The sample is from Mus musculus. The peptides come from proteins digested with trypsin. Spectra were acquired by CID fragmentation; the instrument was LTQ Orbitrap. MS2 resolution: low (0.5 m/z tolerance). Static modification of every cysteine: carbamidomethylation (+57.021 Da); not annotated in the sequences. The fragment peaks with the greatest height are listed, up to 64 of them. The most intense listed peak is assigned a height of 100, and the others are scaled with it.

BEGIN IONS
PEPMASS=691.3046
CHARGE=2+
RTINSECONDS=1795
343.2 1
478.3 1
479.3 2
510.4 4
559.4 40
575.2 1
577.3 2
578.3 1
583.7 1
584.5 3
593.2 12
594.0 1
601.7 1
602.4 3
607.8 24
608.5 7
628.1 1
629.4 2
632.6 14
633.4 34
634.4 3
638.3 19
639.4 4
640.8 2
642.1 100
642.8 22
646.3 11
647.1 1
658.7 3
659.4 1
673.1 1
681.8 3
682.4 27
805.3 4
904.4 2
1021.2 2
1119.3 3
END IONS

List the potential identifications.
S(ph)PGRVS(ph)PPTPAR (fairly confident)

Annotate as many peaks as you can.
| m/z | ion |
|---|---|
| 642.1 | parent-H3PO4++ |
| 682.4 | parent-H2O++ |
| 607.8 | y11++ |
| 638.3 | y6+ |
| 646.3 | b6-H3PO4+ |
| 805.3 | y7+ |
| 639.4 | y6+ iso1 |
| 510.4 | y10-H3PO4++ |
| 1119.3 | b10-NH3+ |
| 577.3 | b5+ |
| 479.3 | b5-H3PO4+ |
| 647.1 | b6-H3PO4+ iso1 |
| 343.2 | y3+ |
| 578.3 | b5+ iso1 |

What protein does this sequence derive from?
Histone acetyltransferase KAT8 (Kat8, Q9D1P2), residues 37 to 48.

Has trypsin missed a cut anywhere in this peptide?
The sequence shows 1: after R4.

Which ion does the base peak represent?
The peak at m/z 642.1 belongs to parent-H3PO4++, i.e. the whole peptide after loss of phosphoric acid.